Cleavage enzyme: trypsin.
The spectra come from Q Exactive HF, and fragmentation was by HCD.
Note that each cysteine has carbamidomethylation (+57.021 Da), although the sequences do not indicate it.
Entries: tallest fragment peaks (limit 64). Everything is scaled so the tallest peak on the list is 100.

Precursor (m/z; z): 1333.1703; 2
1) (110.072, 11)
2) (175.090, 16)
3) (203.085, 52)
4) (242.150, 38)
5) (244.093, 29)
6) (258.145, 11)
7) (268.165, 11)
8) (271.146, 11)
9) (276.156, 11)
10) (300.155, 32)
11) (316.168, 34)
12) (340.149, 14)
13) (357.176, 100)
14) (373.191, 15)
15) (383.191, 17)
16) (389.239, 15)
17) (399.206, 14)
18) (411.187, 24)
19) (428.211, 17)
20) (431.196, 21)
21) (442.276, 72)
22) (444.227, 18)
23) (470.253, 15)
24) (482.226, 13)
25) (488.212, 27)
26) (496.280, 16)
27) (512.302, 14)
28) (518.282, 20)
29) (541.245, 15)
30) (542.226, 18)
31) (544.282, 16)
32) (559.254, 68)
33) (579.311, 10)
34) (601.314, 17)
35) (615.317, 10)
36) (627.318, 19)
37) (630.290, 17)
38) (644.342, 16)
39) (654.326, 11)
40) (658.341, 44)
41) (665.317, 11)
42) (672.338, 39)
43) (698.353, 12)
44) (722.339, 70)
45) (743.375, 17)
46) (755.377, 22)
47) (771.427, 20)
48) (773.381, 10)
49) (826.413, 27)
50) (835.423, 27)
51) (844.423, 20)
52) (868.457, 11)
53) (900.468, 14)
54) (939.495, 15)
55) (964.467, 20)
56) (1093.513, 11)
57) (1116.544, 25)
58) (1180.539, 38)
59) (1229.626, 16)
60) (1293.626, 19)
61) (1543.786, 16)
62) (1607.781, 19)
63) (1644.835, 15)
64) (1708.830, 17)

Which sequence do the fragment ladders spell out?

The precursor appears at m/z 1333.1703 with charge 2+; its neutral mass is 2664.326 Da.

Reading the y ions from the C-terminus, with water plus a proton (19.018) as the start:
y2 276.156: +257.138 = perhaps E + K, or R + T (order unknown)
y3 389.239: +113.083 = L/I
y4 518.282: +129.043 = E
y5 665.317: +147.035 = M(+15.99)
y6 722.339: +57.022 = G
y7 835.423: +113.084 = L/I
y8 964.467: +129.044 = E
y9 1093.513: +129.046 = E
y10 1180.539: +87.026 = S
y11 1293.626: +113.087 = L/I
y ion 1607.781: +314.155 = perhaps K + W, or Q + W (order unknown)
y ion 1708.830: +101.049 = T
The whole peptide (MH+) lies 956.50 above the last y ion, matching a gap of unknown composition

Reading the b ions from the N-terminus, with a proton (1.007) as the start:
b2 203.085: +202.078 = perhaps A + M, or D + S, or T + T (order unknown)
b3 316.168: +113.083 = L/I
b4 444.227: +128.059 = Q
b5 559.254: +115.027 = D
b6 672.338: +113.084 = L/I
b7 743.375: +71.037 = A
b8 844.423: +101.048 = T

Joining the ladders at b 844.423 and y 1708.830: 113.09 = L/I

These singly charged ions give only part of the sequence: [gap 202.078]LQDLATLT[gap 314.155]LSEELGM(ox)EL[gap 257.138]. L is written for L/I.

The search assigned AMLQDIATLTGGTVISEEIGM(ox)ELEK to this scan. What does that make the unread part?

The gap of 202.078 is AM, calculated 202.078.
The gap of 314.155 is GGTV, calculated 314.159.
The gap of 257.138 is EK, calculated 257.138.
Whole peptide: calculated 2664.324 Da, measured 2664.326.

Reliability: very high
Identified fragments: 357.176 [int. LQD] | 722.339 [y6] | 559.254 [b5] | 203.085 [b2] | 658.341 [y6-CH4SO] | 672.338 [b6] | 1180.539 [y10] | 242.150 [int. LQ] | 316.168 [b3] | 300.155 [int. DIA] | 244.093 [int. QD] | 835.423 [y7] | 826.413 [b8-H2O] | 1116.544 [y10-CH4SO] | 964.467 [y8] | 844.423 [b8] | 518.282 [y4] | 771.427 [y7-CH4SO] | 1607.781 [y15] | 1293.626 [y11] | 542.226 [b5-NH3] | 444.227 [b4] | 428.211 [int. QDIA] | 743.375 [b7] | 1708.830 [y16] | 1543.786 [y15-CH4SO] | 644.342 [a6] | 175.090 [a2] | 1229.626 [y11-CH4SO] | 541.245 [b5-H2O] | 1644.835 [y16-CH4SO] | 373.191 [int. MLQ] | 939.495 [b9-H2O] | 389.239 [y3] | 900.468 [y8-CH4SO] | 665.317 [y5] | 276.156 [y2] | 258.145 [y2-H2O] | 1093.513 [y9] | 654.326 [b6-H2O]